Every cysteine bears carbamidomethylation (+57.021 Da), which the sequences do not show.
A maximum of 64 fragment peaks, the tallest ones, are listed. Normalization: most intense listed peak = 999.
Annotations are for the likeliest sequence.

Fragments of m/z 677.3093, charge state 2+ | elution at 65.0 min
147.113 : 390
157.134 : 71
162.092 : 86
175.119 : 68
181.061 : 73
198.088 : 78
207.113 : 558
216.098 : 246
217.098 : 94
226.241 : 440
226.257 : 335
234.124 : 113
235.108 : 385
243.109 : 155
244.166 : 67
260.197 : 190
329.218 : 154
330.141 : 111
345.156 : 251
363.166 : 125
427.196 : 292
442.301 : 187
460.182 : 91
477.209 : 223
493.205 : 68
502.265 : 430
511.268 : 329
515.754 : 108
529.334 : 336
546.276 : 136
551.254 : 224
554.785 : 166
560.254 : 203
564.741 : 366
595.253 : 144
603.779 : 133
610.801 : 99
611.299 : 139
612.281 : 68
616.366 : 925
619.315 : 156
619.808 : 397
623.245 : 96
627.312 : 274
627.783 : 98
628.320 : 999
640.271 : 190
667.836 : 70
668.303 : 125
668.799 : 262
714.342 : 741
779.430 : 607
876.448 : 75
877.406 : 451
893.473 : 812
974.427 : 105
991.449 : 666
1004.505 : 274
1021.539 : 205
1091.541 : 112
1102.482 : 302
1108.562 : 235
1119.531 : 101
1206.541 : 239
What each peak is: 147.11 = y1 | 260.20 = y2 | 427.20 = y3 | 627.31 = y5 | 714.34 = y6 | 877.41 = y7 | 991.45 = y8 | 560.25 = y9++ | 1206.54 = y10 | 603.78 = y10++ | 235.11 = b2 | 363.17 = b3 | 477.21 = b4 | 640.27 = b5 | 329.22 = y3-H3PO4 | 442.30 = y4-H3PO4 | 529.33 = y5-H3PO4 | 616.37 = y6-H3PO4 | 779.43 = y7-H3PO4 | 893.47 = y8-H3PO4 | 974.43 = y8-NH3 | 1021.54 = y9-H3PO4 | 1102.48 = y9-NH3 | 511.27 = y9-H3PO4++ | 551.25 = y9-H2O++ | 1108.56 = y10-H3PO4 | 554.79 = y10-H3PO4++ | 217.10 = b2-H2O | 345.16 = b3-H2O | 460.18 = b4-NH3 | 623.25 = b5-NH3 | 207.11 = a2 | 612.28 = a5 | 628.32 = parent-H3PO4++ | 668.30 = parent-H2O++ | 668.80 = parent-NH3++ | 198.09 = int SQ-H2O | 216.10 = int SQ | 243.11 = int QN | 330.14 = int SQN | 493.21 = int SQNY
Peptide: FSQNYSSLS(+79.97)IK (very high)
Mods: phosphorylation on S9
Precursor error: +2.0 ppm
Backbone bonds with an ion: 9 of 10
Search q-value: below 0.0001
Precursor neutral mass: 1352.604 Da
Residues the ladder does not order: S7-L8

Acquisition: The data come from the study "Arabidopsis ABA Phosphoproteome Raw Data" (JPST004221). The sample under study is from Arabidopsis thaliana. Sample details: strain: Col-0; genotype: wild type; material: root; treatment: abscisic acid (ABA); dose: 50 µM; time: 0 min; extract: phosphopeptide enrichment (HAMMOC). Enzyme used for proteolysis: trypsin. The mass spectrometer used was Q Exactive, with HCD as the fragmentation method.